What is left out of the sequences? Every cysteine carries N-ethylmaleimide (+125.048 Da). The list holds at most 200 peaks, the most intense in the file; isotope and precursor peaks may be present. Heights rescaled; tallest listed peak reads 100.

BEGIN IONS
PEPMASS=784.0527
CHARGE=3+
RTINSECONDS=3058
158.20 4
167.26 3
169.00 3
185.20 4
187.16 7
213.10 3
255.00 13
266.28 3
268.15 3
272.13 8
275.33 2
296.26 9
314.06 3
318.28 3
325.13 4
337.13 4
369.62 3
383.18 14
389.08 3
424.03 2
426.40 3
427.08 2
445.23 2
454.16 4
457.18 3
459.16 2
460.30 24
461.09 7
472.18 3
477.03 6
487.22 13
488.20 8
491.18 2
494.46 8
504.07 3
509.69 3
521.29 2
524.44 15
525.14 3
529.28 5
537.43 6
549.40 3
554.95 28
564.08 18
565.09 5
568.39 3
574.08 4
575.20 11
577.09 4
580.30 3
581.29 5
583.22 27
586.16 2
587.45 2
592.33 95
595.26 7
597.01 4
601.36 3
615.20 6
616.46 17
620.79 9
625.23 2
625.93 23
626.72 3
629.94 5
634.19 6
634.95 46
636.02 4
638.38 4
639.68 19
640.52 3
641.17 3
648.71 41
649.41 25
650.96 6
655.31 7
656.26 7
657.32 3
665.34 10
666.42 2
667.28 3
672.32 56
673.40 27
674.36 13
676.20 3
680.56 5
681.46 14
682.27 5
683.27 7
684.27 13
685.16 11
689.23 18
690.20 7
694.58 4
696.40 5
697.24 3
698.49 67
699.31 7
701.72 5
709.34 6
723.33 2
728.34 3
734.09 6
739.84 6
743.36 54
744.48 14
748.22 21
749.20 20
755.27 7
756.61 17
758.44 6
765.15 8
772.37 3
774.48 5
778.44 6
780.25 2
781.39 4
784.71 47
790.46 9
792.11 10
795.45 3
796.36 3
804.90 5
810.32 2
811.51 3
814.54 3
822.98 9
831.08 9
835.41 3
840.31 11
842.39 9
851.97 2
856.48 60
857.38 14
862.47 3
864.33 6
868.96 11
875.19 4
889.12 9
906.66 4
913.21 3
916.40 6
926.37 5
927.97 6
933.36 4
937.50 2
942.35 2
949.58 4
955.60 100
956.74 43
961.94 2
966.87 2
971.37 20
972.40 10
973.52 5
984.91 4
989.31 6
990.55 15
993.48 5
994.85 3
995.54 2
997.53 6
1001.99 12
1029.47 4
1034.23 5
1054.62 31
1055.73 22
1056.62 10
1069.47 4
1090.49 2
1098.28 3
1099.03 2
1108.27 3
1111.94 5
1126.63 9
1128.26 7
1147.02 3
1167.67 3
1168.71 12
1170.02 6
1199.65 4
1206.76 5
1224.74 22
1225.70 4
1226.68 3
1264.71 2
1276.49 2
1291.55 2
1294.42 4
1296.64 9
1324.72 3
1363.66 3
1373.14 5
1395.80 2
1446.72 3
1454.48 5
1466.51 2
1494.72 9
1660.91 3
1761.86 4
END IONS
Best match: [+42.0106]-SGYHQSASEHGLVVIAPDTSPR
Match probability: 65%
Identified fragments: b(2) (187.16) | y(2) (272.13) | y(4) (460.30) | b(4) (487.22) | b(10)++ (564.08) | y(5) (575.20) | b(11)-H2O++ (583.22) | b(11)++ (592.33) | b(5) (615.20) | b(12)++ (648.71) | y(6) (672.32) | y(6) 13C (673.40) | y(13)++ (681.46) | b(6)-H2O (684.27) | b(13)++ (698.49) | y(7) (743.36) | y(7) 13C (744.48) | b(14)++ (748.22) | b(16)-H2O++ (831.08) | b(16)++ (840.31) | b(8)-H2O (842.39) | y(8) (856.48) | y(8) 13C (857.38) | y(9) (955.60) | y(9) 13C (956.74) | b(9)-H2O (971.37) | y(10) (1054.62) | y(10) 13C (1055.73) | y(11) (1167.67) | y(12) (1224.74) | y(12) 13C (1225.70) | b(12) (1296.64) | b(14) (1494.72)

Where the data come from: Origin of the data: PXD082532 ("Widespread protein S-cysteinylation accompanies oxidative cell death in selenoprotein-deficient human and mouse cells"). Species listed for the study: Homo sapiens and Mus musculus. Sample conditions: extract: in-gel tryptic digest. enzyme=trypsin. Tandem mass spectra were obtained on Orbitrap Fusion Lumos by means of HCD fragmentation. Fragment masses are of low resolution, good to about 0.5 m/z.